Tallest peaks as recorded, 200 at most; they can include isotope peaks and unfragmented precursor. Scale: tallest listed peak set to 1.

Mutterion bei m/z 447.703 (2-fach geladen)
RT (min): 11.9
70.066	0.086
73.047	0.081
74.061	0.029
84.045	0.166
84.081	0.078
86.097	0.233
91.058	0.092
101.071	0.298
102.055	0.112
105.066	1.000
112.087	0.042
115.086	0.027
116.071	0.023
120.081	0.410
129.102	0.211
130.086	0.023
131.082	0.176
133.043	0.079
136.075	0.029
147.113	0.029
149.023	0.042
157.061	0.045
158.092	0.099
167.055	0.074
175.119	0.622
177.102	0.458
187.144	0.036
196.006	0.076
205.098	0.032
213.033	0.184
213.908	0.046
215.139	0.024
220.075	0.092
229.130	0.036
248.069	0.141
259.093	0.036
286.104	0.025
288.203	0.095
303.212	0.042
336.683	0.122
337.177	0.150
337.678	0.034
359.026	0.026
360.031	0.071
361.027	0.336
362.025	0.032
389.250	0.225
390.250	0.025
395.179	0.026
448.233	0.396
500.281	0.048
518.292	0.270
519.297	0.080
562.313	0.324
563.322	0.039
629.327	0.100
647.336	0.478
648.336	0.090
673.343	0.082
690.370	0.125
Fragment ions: 175.119 y1, 288.203 y2, 389.250 y3, 518.292 y4, 647.336 y5, 248.069 b2, 158.092 y1-NH3, 500.281 y4-H2O, 629.327 y5-H2O, 395.179 y6-H2O 2+, 220.075 a2, 74.061 T immonium, 84.045 E-H2O immonium, 86.097 L/I immonium, 102.055 E immonium, 112.087 R-NH3 immonium, 133.043 C(cam) immonium, 390.250 y3 M+1, 519.297 y4 M+1, 648.336 y5 M+1
Plausible peptides:
1) SC[+57.0215]EETLR - high
Modifications: carbamidomethylation on C2
Elemental formula: C34H59N11O15S
Explained intensity: 36%
Residues the ladder does not order: S1-C2

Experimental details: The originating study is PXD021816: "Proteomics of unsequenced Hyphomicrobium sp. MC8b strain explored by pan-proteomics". The biological material was derived from Hyphomicrobium sp. MC8b. Digest: trypsin. Mass spectrometer: Q Exactive HF.